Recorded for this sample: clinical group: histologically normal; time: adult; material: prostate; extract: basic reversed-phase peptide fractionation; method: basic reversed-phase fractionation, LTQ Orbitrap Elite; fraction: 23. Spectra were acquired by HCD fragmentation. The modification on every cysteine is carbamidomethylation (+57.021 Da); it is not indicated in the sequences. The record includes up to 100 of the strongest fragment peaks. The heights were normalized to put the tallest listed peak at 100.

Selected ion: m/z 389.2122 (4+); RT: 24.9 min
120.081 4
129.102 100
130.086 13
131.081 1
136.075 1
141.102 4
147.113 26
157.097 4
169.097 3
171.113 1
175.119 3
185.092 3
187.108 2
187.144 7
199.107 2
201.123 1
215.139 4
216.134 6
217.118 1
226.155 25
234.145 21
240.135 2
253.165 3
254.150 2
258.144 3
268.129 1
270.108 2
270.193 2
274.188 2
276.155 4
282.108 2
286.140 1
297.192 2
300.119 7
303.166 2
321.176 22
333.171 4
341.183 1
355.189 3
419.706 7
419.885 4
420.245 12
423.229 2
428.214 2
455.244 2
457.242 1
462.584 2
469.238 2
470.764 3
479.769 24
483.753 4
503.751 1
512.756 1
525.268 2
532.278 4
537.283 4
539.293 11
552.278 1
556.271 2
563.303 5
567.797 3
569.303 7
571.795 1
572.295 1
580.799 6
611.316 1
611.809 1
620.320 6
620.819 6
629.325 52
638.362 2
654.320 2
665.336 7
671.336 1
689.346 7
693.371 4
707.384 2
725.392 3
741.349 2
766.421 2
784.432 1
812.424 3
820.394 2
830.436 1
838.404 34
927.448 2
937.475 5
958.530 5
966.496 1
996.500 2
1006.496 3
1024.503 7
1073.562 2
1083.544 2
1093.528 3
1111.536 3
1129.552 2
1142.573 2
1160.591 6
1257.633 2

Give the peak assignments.
147.113: y1
234.145: y2
321.176: y3
420.245: y4
689.346: y7
423.229: y8(2+)
958.530: y9
479.769: y9(2+)
1073.562: y10
537.283: y10(2+)
1160.591: y11
580.799: y11(2+)
1257.633: y12
629.325: y12(2+)
419.885: y12(3+)
693.371: y13(2+)
462.584: y13(3+)
169.097: b2
297.192: b3
567.797: b11(2+)
129.102: y1-18
130.086: y1-17
216.134: y2-18
217.118: y2-17
303.166: y3-18
671.336: y7-18
470.764: y9-18(2+)
1142.573: y11-18
571.795: y11-18(2+)
620.320: y12-18(2+)
141.102: a2
157.097: int PS-28
185.092: int PS
187.108: int VS
226.155: int PK
270.108: int PGD
270.193: int LR
282.108: int PSD-18
300.119: int PSD
428.214: int KPSD
525.268: int PKPSD
569.303: int PSDLR
572.295: y11-18(2+) iso1
620.819: y12-18(2+) iso1

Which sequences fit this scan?
1. APKPSDLRPGDVSSK 99%

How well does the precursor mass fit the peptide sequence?
Calculated m/z: 389.2125; error: -0.8 ppm.